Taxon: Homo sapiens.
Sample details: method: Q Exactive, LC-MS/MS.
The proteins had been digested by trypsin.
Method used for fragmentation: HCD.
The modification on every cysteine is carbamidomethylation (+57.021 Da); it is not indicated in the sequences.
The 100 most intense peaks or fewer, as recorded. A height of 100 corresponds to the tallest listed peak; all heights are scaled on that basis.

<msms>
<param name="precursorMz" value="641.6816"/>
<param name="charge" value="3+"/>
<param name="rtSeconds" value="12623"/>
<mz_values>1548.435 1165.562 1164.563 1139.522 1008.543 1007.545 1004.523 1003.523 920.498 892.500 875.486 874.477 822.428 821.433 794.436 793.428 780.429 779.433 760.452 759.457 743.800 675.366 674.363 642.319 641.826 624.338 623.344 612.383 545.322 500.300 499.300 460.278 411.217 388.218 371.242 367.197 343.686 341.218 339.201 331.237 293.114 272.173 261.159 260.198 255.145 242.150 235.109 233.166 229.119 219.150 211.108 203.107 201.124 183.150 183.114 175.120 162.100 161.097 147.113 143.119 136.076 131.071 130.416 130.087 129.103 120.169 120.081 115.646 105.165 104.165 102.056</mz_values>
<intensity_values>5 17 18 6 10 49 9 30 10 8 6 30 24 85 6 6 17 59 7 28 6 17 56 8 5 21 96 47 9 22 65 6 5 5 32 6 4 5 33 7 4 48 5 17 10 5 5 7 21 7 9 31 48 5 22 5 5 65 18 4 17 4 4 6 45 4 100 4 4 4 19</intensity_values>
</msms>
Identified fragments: 102.06 Imm-E | 120.08 Imm-F | 175.12 y1+ | 201.12 int(VE-CO) | 211.11 int(VE-H2O) | 229.12 int(VE) | 233.17 int(FL-CO) | 242.15 int(IQ) | 255.15 y2-NH3+ | 261.16 int(FL) | 272.17 y2+ | 341.22 int(IQV) | 371.24 y3+ | 411.22 b7++ | 499.30 y4+ | 500.30 y4+ iso1 | 545.32 b5+ | 612.38 y5+ | 674.36 b6+ | 675.37 b6+ iso1 | 759.46 y6+ | 821.43 b7+ | 874.48 y7+ | 875.49 y7+ iso1 | 920.50 b8+ | 1003.52 y8+ | 1004.52 y8+ iso1 | 1164.56 b10+ | 1165.56 b10+ iso1
Best match: ARGFLEFVEDFIQVPR 99%
Elemental formula: C90H135N23O24; Theoretical neutral mass: 1922.0050 Da; Precursor error: +9.3 ppm; Matched intensity: 54%; Bond coverage: 11 of 15; Source protein: RNA-binding protein FXR1 (FXR1, P51114); Residues: 275-290; Protein's organism: Homo sapiens